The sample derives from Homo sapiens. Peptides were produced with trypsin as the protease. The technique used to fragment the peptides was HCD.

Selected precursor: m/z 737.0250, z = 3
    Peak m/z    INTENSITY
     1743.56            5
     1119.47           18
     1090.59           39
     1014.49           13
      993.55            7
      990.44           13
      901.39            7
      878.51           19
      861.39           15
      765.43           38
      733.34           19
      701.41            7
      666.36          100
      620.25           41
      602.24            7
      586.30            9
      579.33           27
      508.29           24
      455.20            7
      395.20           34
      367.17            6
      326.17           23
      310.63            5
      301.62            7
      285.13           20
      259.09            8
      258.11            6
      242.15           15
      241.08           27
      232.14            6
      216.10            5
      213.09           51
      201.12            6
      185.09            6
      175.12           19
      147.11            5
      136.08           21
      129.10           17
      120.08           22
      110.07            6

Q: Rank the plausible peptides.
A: HFSTM[Oxidation]LQEEPDLVSAIYGR
Conf.: high
Lower-ranked matches: nothing close

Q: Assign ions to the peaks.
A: imm. H at 110.07, imm. F at 120.08, imm. Y at 136.08, y1 at 175.12, int(PD-CO) at 185.09, int(PD) at 213.09, y2 at 232.14, int(EE-H2O) at 241.08, int(LQ) at 242.15, int(QE) at 258.11, int(EE) at 259.09, b2 at 285.13, b5-H2O++ at 301.62, b5++ at 310.63, int(PDL) at 326.17, b6++ at 367.17, y3 at 395.20, b4-H2O at 455.20, y4 at 508.29, y5 at 579.33, b5-H2O at 602.24, b5 at 620.25, y6 at 666.36, b6 at 733.34, y7 at 765.43, b7 at 861.39, y8 at 878.51, b8 at 990.44, y9 at 993.55, y10 at 1090.59, b9 at 1119.47

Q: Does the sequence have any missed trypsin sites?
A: Missed cleavages: none.

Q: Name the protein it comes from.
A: Tetratricopeptide repeat protein 13 (TTC13, Q8NBP0), residues 165 to 183.